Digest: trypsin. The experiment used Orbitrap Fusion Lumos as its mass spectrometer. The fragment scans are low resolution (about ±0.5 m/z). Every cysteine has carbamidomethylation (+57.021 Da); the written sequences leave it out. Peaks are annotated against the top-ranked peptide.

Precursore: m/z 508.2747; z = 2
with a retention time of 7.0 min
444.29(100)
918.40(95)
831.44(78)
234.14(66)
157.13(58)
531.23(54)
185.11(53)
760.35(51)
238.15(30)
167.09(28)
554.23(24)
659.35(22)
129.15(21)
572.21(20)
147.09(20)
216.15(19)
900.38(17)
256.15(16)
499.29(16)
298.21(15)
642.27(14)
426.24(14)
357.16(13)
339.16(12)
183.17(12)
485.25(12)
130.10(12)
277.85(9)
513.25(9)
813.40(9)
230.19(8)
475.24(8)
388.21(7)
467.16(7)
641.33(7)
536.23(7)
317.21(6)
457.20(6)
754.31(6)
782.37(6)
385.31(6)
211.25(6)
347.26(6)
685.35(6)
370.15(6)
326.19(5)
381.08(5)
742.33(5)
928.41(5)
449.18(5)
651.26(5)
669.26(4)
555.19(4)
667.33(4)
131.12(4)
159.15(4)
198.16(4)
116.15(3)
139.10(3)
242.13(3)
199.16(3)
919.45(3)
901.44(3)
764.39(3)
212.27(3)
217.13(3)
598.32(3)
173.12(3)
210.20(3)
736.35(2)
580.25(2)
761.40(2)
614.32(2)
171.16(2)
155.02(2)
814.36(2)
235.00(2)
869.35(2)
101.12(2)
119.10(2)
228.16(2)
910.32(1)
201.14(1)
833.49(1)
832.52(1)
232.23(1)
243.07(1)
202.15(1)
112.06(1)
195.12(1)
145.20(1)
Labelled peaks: 147.09 y1 +K, 347.26 y3 +EA, 444.29 y4 +P, 531.23 y5 +S, 659.35 y6 +K, 760.35 y7 +T, 831.44 y8 +A, 928.41 y9 +P, 185.11 b2 +SP, 256.15 b3 +A, 357.16 b4 +T, 485.25 b5 +K, 572.21 b6 +S, 669.26 b7 +P, 129.15 y1-H2O, 426.24 y4-H2O, 513.25 y5-H2O, 642.27 y6-NH3, 742.33 y7-H2O, 813.40 y8-H2O, 167.09 b2-H2O, 238.15 b3-H2O, 339.16 b4-H2O, 467.16 b5-H2O, 554.23 b6-H2O, 651.26 b7-H2O, 157.13 a2, 228.16 a3, 499.29 p-H2O^2, 761.40 y7 13C, 832.52 y8 13C
Matches: {"SPATKSPEAK": "favoured, 75%"}
Measured neutral mass: 1014.535 Da